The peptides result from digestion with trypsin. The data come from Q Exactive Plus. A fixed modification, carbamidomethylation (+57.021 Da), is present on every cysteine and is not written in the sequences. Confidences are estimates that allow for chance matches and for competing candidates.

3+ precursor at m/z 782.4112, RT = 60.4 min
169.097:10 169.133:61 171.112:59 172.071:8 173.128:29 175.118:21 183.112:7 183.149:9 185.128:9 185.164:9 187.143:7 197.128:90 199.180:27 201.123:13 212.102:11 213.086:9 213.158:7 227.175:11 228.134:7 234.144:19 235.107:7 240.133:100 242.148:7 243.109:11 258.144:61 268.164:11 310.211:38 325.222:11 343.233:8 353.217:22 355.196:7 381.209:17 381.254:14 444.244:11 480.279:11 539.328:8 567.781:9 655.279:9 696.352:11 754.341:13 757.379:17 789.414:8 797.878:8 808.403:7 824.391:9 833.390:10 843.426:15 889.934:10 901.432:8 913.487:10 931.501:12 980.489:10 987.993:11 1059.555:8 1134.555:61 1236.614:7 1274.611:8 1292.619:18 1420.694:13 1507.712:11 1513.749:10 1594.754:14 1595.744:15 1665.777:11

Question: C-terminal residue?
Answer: K = lysine.

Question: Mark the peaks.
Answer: 169.133 -> internal PV-CO, 171.112 -> b2, 173.128 -> internal SI-CO, 183.112 -> internal SI-H2O, 185.128 -> internal IA, 185.164 -> internal VI-CO, 197.128 -> internal PV, 201.123 -> internal SI, 213.158 -> internal VI, 234.144 -> y2, 235.107 -> internal FS, 240.133 -> b3-H2O, 258.144 -> b3, 310.211 -> internal IPV, 353.217 -> b4-H2O, 381.209 -> y3, 480.279 -> y4, 567.781 -> y10(2+), 655.279 -> internal PGHFTD, 696.352 -> y6, 797.878 -> y16(2+), 824.391 -> y17-H2O(2+), 833.390 -> y17(2+), 843.426 -> y7, 889.934 -> y18(2+), 980.489 -> y8, 987.993 -> y20(2+), 1134.555 -> y10, 1274.611 -> y12-H2O, 1292.619 -> y12, 1420.694 -> y14, 1507.712 -> y15, 1594.754 -> y16, 1595.744 -> y16+i, 1665.777 -> y17

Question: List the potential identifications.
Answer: AVSIPVIASSGAGTPGHFTDVFSK
Match confidence: 99%
Next best: nothing close

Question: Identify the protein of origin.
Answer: Imidazole glycerol-phosphate synthase (PTTT1_LOCUS51730, A0A8J9X793), residues 135 to 158.